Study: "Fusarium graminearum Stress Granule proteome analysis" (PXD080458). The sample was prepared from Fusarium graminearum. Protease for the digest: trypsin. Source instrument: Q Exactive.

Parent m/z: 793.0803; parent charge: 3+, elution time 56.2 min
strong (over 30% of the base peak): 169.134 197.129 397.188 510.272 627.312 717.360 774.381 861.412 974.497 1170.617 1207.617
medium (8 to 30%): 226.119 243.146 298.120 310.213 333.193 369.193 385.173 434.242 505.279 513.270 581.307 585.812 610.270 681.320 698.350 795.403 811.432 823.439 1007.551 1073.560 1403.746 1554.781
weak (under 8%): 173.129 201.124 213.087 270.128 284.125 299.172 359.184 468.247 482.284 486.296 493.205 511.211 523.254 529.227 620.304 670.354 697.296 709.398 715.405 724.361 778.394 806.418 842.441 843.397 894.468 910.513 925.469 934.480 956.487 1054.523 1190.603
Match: [-17.0265]-QWVLANKPTGEPVLSGPDATWK, almost certain, 99%
Formula: C110H165N27O32; Theoretical neutral mass: 2376.2114 Da; Precursor mass error: +3.2 ppm; Share of listed intensity explained: 77%; Residues whose order the peaks leave open: Q1-W2, N6-K7, P8-E11, W21-K22
Peak identities: {"y8": 861.41, "b3": 397.19, "y9": 974.50, "y7": 774.38, "int PV-CO": 169.13, "y11": 1170.62, "b11": 1207.62, "b4": 510.27, "y6": 717.36, "int PV": 197.13, "int PTGE": 385.17, "a3": 369.19, "y2": 333.19, "y4": 505.28, "b5": 581.31, "y3": 434.24, "b2": 298.12, "y10": 1073.56, "y15": 1554.78, "b7": 823.44, "y11(2+)": 585.81, "b13": 1403.75, "int NK": 243.15, "int PVL": 310.21, "y8-H2O": 843.40, "y18(2+)": 934.48, "y9-H2O": 956.49, "int GEP": 284.13, "int LS-CO": 173.13, "b11-NH3": 1190.60, "y5": 620.30, "int LAN": 299.17, "a2": 270.13, "int LS": 201.12, "y6(2+)": 359.18, "b7-NH3": 806.42, "y18-H2O(2+)": 925.47, "int PD": 213.09}